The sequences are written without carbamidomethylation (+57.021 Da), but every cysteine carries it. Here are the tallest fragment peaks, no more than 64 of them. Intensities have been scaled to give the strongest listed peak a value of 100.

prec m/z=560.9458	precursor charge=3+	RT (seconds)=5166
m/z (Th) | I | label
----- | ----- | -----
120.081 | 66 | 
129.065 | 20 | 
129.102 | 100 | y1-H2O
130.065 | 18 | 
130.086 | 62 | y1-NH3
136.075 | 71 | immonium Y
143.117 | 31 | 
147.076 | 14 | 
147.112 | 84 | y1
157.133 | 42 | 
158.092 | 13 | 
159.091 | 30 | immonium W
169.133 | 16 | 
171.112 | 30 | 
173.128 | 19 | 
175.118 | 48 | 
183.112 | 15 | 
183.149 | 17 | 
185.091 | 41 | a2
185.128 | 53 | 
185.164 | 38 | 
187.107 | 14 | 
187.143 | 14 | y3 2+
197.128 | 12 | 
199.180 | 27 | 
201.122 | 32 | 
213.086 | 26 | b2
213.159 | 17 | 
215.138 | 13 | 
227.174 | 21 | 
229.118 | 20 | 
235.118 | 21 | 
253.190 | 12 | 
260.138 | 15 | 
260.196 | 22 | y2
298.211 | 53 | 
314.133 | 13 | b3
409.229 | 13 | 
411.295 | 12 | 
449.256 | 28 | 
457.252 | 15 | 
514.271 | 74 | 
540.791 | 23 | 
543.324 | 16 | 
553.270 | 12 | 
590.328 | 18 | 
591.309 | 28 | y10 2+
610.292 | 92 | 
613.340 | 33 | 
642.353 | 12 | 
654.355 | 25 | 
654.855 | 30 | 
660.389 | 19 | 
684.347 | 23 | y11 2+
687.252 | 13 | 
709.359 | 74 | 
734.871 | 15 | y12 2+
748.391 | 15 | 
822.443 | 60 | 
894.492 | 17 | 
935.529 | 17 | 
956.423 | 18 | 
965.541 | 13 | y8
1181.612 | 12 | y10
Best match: DPTWSETGDRYLLK, 0.99
Calculated mass: 1679.8155 Da; Share of listed intensity explained: 29%; From protein: PAN2-PAN3 deadenylation complex subunit PAN3 (PAN3, A0A671TY44); Neutral mass: 1679.816 Da; Residues the ladder does not order: D1-P2, S5-E6, T7-Y11

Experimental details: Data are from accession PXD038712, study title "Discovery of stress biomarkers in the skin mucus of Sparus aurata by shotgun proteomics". Sample organism: Sparus aurata. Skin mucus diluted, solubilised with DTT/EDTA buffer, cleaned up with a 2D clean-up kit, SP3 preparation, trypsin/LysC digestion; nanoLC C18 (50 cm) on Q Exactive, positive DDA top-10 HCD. The sample: material: skin mucus; treatment: hypoxia. The protease used was trypsin. The instrument was Q Exactive.